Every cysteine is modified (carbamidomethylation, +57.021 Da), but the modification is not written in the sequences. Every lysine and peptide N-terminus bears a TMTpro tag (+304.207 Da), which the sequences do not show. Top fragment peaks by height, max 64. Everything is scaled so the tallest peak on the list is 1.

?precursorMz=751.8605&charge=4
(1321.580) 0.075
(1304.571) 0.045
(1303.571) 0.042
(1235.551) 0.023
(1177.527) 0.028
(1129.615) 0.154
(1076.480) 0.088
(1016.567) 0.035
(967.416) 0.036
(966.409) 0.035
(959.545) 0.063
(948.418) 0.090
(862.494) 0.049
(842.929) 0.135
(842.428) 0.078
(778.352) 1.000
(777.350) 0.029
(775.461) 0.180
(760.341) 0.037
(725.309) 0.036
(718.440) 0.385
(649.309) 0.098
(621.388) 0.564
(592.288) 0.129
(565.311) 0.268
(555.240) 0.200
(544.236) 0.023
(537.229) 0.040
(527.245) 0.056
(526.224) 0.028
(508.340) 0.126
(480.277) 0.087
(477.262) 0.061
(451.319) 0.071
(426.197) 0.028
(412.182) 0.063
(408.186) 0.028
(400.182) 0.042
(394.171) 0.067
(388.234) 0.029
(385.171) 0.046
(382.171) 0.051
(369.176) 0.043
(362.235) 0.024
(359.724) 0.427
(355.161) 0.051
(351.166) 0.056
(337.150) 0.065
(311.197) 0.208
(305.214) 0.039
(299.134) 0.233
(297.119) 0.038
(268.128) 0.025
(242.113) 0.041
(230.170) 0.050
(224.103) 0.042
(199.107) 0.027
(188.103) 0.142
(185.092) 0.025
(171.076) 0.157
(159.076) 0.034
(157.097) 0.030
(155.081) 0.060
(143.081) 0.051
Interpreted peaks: 143.081 is int. P(ox)G-CO; 155.081 is int. GP; 157.097 is int. PS-CO; 159.076 is int. TG; 171.076 is int. P(ox)G; 185.092 is int. PS; 199.107 is int. PT; 224.103 is int. GPS-H2O; 242.113 is int. GPS; 268.128 is int. P(ox)GP; 299.134 is int. P(ox)GQ; 305.214 is intact tag; 311.197 is y3++; 355.161 is int. SP(ox)GP; 359.724 is y4++; 362.235 is b1; 369.176 is int. P(ox)GPT; 385.171 is int. PTGE; 388.234 is y5++; 400.182 is int. P(ox)GQT; 412.182 is int. P(ox)GPSG; 426.197 is int. P(ox)GPTG; 451.319 is y1; 477.262 is b2; 480.277 is y7++; 508.340 is y2; 544.236 is int. P(ox)GQTGS; 555.240 is int. P(ox)GPTGE; 565.311 is y9++; 592.288 is b3; 621.388 is y3; 649.309 is b4; 718.440 is y4; 760.341 is b5-H2O; 775.461 is y5; 778.352 is b5; 842.428 is y15++; 842.929 is y15++ 13C; 862.494 is y6; 948.418 is b7; 959.545 is y7; 1016.567 is y8; 1076.480 is b8; 1129.615 is y9; 1177.527 is b9; 1303.571 is b11-H2O; 1304.571 is b11-H2O 13C; 1321.580 is b11
Hits:
* GDDGEP(ox)GQTGSP(ox)GPTGEP(ox)GPSGPP(ox)GK 70%
* anything else 30%
Observed mass: 3003.413 Da

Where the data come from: The sample analysed here came from Homo sapiens. Digestion: trypsin. The instrument was Orbitrap Exploris 480, and the fragmentation method was HCD.